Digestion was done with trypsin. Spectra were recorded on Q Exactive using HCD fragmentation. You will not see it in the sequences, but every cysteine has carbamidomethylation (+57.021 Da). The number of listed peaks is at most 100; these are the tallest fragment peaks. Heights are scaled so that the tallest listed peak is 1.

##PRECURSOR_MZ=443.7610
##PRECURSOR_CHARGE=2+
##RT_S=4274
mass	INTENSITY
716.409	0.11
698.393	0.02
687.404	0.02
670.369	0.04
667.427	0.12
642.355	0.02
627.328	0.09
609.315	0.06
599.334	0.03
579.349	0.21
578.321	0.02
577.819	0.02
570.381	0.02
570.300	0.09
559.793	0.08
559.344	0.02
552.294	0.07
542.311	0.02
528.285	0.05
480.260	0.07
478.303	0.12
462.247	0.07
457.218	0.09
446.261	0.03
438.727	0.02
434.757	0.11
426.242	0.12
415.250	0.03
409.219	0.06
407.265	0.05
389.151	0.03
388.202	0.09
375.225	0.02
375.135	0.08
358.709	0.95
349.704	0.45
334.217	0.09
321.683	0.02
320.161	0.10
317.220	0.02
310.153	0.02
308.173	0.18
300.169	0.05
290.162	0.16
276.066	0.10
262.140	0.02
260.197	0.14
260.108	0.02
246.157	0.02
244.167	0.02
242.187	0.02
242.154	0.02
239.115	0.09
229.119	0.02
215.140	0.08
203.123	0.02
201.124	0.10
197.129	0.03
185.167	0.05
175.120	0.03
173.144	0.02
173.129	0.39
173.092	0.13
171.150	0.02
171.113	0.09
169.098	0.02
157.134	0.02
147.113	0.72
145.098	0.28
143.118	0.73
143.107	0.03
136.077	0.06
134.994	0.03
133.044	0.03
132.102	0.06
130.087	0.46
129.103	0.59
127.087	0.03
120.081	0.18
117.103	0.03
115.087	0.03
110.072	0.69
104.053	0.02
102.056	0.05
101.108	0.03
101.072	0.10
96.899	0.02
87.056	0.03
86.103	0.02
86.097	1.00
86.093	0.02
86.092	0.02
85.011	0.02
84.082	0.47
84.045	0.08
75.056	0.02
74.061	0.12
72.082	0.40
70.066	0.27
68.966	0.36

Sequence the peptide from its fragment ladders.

Precursor neutral mass is 885.507 Da (m/z 443.7610, charge state 2+).

y series, C-terminal end first, starting from the mass of water plus a proton (19.018):
y1 147.113: +128.095 = K
y2 260.197: +113.084 = L/I
y3 407.265: +147.068 = F
y4 478.303: +71.038 = A
y5 579.349: +101.046 = T
y6 716.409: +137.060 = H
Last y ion to MH+: 170.11 = a gap that fits A + V, or G + L/I (order open)

Start at 1.007 (a proton) and follow the b series from the N-terminus:
b2 171.113: +170.106 = a gap that fits A + V, or G + L/I (order open)
b3 308.173: +137.060 = H
b4 409.219: +101.046 = T
b5 480.260: +71.041 = A
b6 627.328: +147.068 = F
Beyond the last b ion, up to the whole peptide (MH+, less water): 241.18 = a gap that fits K + L/I (order open)

These singly charged ions give only part of the sequence: [170.106 Da]HTAFLK. Leu and Ile weigh the same, so both are written L.

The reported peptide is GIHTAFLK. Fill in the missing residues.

170.106: GI, 170.106 by calculation
Its calculated mass is 885.507 Da, and the precursor gives 885.507.

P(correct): 99%
Peaks accounted for:
74.06	imm T
84.08	imm K-NH3
86.10	imm L/I
101.11	imm K
110.07	imm H
120.08	imm F
129.10	y1-H2O
130.09	y1-NH3
143.12	a2
145.10	internal TA-CO
147.11	y1
171.11	b2
173.09	internal TA
239.12	internal HT
242.19	y2-H2O
260.20	y2
290.16	b3-H2O
308.17	b3
310.15	internal HTA
320.16	internal TAF
349.70	y6-H2O++
358.71	y6++
407.27	y3
409.22	b4
415.25	y7++
434.76	precursor-H2O++
457.22	internal HTAF
462.25	b5-H2O
478.30	y4
480.26	b5
579.35	y5
599.33	a6
609.32	b6-H2O
627.33	b6
698.39	y6-H2O
716.41	y6